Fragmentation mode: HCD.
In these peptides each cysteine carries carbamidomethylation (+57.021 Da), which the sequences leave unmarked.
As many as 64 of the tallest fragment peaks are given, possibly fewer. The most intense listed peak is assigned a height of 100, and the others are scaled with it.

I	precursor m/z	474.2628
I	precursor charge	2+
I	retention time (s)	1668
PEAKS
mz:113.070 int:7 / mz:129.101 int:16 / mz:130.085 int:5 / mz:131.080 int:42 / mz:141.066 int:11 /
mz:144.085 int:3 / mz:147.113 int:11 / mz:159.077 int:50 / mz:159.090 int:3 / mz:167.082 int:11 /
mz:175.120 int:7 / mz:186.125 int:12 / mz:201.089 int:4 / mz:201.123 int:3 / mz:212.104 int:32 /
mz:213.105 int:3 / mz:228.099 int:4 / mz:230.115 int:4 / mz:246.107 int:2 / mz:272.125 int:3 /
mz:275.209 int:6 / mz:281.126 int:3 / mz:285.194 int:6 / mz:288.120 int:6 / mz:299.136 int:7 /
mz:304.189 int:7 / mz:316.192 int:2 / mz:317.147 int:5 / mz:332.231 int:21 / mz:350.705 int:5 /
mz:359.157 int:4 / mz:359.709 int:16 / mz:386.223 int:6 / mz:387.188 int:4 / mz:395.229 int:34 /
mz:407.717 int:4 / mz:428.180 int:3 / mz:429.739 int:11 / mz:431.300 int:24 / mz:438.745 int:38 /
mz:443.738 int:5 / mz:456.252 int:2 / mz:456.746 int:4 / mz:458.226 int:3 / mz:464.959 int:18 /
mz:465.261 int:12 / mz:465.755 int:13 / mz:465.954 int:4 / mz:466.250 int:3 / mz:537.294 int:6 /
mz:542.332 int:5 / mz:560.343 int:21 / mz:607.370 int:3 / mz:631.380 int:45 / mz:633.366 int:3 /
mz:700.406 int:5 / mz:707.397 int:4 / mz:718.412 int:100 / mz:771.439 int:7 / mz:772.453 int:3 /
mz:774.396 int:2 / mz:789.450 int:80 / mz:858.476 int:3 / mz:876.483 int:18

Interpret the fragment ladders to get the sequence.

The neutral mass is 946.511 Da for the 2+ precursor at m/z 474.2628.

Take water plus a proton (19.018) as the start and read the y series from the C-terminus:
y1 147.113: +128.095 = K
y2 275.209: +128.096 = K
y3 332.231: +57.022 = G
y4 431.300: +99.069 = V
y5 560.343: +129.043 = E
y6 631.380: +71.037 = A
y7 718.412: +87.032 = S
y8 789.450: +71.038 = A
y9 876.483: +87.033 = S
What remains between the final y ion and the whole peptide (MH+)? 71.04 = A

In the b series, reading runs from the N-terminus and begins at a proton (1.007):
b2 159.077: +158.070 = a mass that would fit A + S, or G + T
b3 230.115: +71.038 = A
b4 317.147: +87.032 = S

The peptide that matches is ASASAEVGKK, with a calculated mass of 946.508 Da.

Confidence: 99%
Peak labels: {"129.10": "y1-H2O", "130.09": "y1-NH3", "131.08": "a2", "141.07": "b2-H2O", "147.11": "y1", "159.08": "b2", "186.13": "int GK", "201.09": "int AE", "212.10": "b3-H2O", "230.12": "b3", "275.21": "y2", "285.19": "int VGK", "288.12": "int SAE", "299.14": "b4-H2O", "316.19": "y6++", "317.15": "b4", "332.23": "y3", "350.71": "y7-H2O++", "359.16": "int ASAE", "359.71": "y7++", "386.22": "y8-H2O++", "387.19": "int SAEV", "395.23": "y8++", "429.74": "y9-H2O++", "431.30": "y4", "438.75": "y9++", "465.26": "prec-H2O++", "465.76": "prec-NH3++", "542.33": "y5-H2O", "560.34": "y5", "631.38": "y6", "700.41": "y7-H2O", "718.41": "y7", "771.44": "y8-H2O", "789.45": "y8", "858.48": "y9-H2O", "876.48": "y9"}